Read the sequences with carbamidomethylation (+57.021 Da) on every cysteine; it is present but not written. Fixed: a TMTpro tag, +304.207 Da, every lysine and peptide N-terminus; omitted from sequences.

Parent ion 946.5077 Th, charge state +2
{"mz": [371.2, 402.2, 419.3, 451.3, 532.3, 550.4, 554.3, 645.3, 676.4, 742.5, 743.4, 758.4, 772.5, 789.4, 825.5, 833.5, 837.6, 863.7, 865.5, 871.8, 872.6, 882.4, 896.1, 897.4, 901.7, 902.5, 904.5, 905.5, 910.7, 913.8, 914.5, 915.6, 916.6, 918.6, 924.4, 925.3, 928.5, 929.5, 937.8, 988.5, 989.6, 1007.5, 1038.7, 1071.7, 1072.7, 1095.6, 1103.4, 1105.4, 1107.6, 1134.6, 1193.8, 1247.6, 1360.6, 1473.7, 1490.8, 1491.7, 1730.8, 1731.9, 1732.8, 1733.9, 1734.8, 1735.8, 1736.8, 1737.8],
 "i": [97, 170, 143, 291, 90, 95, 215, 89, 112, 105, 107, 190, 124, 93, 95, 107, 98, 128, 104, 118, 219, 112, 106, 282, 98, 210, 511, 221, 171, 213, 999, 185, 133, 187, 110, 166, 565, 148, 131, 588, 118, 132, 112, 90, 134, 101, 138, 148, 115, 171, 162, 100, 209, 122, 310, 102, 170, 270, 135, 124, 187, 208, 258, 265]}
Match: NLGSIN(+0.98)TELQDVQR
How sure: 99%
Formula: C73[13C]7H135N21[15N]2O29; Calculated monoisotopic mass: 1890.9972 Da; Bonds covered: 8 of 13; Taxon: Homo sapiens; Precursor neutral mass: 1891.001 Da
Assignments: y3 at 402.2, b1 at 419.3, b2 at 532.3, y5 at 645.3, b4 at 676.4, y6 at 758.4, b5-NH3 at 772.5, b5 at 789.4, b6 at 904.5, b6 isotope at 905.5, p-H2O^2+ at 937.8, y8 at 988.5, y8 isotope at 989.6, y9 at 1103.4, b8 at 1134.6, b9 at 1247.6, y12 at 1360.6, y13 at 1473.7, b11 at 1490.8, b11 isotope at 1491.7

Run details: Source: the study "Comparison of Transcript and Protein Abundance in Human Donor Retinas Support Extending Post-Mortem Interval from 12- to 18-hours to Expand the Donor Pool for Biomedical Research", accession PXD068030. Organism: Homo sapiens. Sample details: material: retina (macular punch inferior to fovea); mixed in multiplex: post-mortem interval 12 h and 18 h, 7 donors; fraction: high pH fraction 20% acetonitrile. The peptides result from digestion with trypsin. Recorded with CID fragmentation (instrument: Orbitrap Eclipse). Fragments were measured at unit resolution, so match them within 0.5 m/z.